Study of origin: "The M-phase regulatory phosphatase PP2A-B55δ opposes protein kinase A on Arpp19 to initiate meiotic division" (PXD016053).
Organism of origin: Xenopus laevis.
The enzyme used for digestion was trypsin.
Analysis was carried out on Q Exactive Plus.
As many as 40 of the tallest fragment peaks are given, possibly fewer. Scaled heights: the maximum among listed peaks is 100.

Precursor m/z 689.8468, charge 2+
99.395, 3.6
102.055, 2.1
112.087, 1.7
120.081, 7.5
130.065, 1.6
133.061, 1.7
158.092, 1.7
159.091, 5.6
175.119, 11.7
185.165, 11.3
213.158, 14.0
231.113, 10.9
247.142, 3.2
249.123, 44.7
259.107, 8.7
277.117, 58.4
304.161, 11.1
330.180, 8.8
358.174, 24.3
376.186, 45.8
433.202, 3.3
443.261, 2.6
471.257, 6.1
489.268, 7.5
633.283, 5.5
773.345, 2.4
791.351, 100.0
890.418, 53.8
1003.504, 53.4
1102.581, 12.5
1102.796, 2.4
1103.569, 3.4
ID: EFVLVTGAEEER
ID confidence: 99%
Theoretical neutral mass: 1377.6776 Da; Precursor mass error: +1.0 ppm; Backbone bonds with an ion: 8 of 11; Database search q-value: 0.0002; Measured neutral mass: 1377.679 Da
Peak labels: {"102.055": "a1", "112.087": "immonium R-NH3", "120.081": "immonium F", "158.092": "y1-NH3", "175.119": "y1", "185.165": "internal-VL-CO", "213.158": "internal-VL", "247.142": "internal-FV", "249.123": "a2", "259.107": "b2-H2O", "277.117": "b2", "304.161": "y2", "358.174": "b3-H2O", "376.186": "b3", "433.202": "y3", "471.257": "b4-H2O", "489.268": "b4", "633.283": "y5", "773.345": "y7-H2O", "791.351": "y7", "890.418": "y8", "1003.504": "y9", "1102.581": "y10"}